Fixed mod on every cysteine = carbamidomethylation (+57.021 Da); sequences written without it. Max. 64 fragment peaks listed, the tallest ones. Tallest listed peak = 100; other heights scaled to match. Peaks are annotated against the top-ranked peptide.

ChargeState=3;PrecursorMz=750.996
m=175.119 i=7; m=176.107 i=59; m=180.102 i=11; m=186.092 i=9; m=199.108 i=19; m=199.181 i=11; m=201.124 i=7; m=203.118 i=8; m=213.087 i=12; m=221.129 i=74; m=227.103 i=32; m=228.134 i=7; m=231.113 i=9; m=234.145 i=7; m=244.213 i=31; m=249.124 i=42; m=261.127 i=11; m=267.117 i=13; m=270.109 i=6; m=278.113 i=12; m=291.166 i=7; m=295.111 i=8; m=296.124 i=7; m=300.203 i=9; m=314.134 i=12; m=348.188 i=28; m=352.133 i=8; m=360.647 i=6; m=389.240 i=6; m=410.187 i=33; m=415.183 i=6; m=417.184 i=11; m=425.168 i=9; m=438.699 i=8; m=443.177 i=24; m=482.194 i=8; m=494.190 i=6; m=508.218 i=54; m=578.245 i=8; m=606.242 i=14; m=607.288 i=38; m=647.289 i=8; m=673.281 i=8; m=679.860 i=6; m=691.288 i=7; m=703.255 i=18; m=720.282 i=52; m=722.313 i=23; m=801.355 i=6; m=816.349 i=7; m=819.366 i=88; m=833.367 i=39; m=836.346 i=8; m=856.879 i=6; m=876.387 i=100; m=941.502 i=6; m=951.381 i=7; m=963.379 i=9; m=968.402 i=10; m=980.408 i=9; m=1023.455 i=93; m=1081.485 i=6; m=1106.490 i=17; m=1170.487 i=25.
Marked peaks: 234.145 -> y2 +SK, 291.166 -> y3 +G, 348.188 -> y4 +G, 508.218 -> y5 +C, 607.288 -> y6 +V, 722.313 -> y7 +D, 819.366 -> y8 +P, 410.187 -> y8²⁺, 876.387 -> y9 +G, 438.699 -> y9²⁺, 1023.455 -> y10 +F, 1170.487 -> y11 +M(ox), 249.124 -> b2 +FT, 691.288 -> b6, 968.402 -> b8 +YN, 1081.485 -> b9 +I, 801.355 -> y8-H2O, 1106.490 -> y11-CH4SO, 231.113 -> b2-H2O, 673.281 -> b6-H2O, 836.346 -> b7-H2O, 951.381 -> b8-NH3, 221.129 -> a2, 199.108 -> internal TP, 213.087 -> internal PD, 227.103 -> internal PE, 228.134 -> internal NI, 261.127 -> internal IM(ox), 267.117 -> internal M(ox)F-CO, 270.109 -> internal GPD, 278.113 -> internal YN, 295.111 -> internal M(ox)F, 296.124 -> internal PES-H2O, 314.134 -> internal PES, 352.133 -> internal M(ox)FG, 415.183 -> internal TPES, 443.177 -> internal PESE, 494.190 -> internal SEYN, 606.242 -> internal PESEY, 720.282 -> internal PESEYN
Sequence: FTPESEYNIM(ox)FGPDVCGGSK
Confidence in the match: 99%
Close rivals: none
PTMs: oxidation on M10
Formula: C98H143N23O34S2
Matched intensity: 75%
Cleavages seen: 13 of 19
Protein match: Calreticulin (CRT, P83003)
Residues: 115-134
Residues whose order the peaks leave open: F1-T2, P3-E6, Y7-N8, S19-K20

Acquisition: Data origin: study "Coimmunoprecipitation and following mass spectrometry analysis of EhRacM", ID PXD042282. The biological material was derived from Entamoeba histolytica HM-1:IMSS. Experimental condition: strain: HM-1:IMSS; material: trophozoites; genotype: HA-EhRacM overexpression; treatment: DSP crosslinking; medium: BIS medium; extract: anti-HA co-immunoprecipitation eluate. The digest was prepared with trypsin. The measurements were made on Orbitrap Fusion Lumos.